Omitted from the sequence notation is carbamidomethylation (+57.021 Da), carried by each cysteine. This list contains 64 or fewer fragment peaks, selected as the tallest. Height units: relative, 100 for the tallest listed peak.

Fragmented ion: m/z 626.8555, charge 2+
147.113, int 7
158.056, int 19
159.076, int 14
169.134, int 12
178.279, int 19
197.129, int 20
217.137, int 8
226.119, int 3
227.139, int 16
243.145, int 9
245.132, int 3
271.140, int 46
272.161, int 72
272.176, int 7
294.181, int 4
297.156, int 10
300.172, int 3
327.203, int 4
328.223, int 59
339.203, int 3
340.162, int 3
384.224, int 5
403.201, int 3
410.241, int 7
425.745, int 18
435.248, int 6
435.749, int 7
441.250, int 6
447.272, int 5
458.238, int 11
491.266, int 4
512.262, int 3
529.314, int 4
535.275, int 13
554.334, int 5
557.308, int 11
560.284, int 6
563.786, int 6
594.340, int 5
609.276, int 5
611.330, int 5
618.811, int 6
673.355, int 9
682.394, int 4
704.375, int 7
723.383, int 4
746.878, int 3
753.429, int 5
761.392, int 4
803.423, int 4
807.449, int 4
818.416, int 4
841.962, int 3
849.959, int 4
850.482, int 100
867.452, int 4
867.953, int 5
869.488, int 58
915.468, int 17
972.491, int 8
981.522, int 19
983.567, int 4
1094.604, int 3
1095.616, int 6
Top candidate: [+43.0058]-NLLPVLHFEK
Certainty: 80%
Precursor neutral mass: 1251.696 Da
Fragment annotation: [(869.49, "y7"), (271.14, "b2"), (158.06, "b1"), (243.15, "a2"), (147.11, "y1"), (435.75, "y7++ iso1"), (435.25, "y7++"), (560.28, "y4"), (384.22, "b3"), (594.34, "internal PVLHF"), (447.27, "internal PVLH"), (723.38, "internal PVLHFE")]

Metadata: The study covers Homo sapiens and Mus musculus. Protein digestion was performed with trypsin. Mass spectrometer: Orbitrap Fusion Lumos. Fragmentation method: HCD.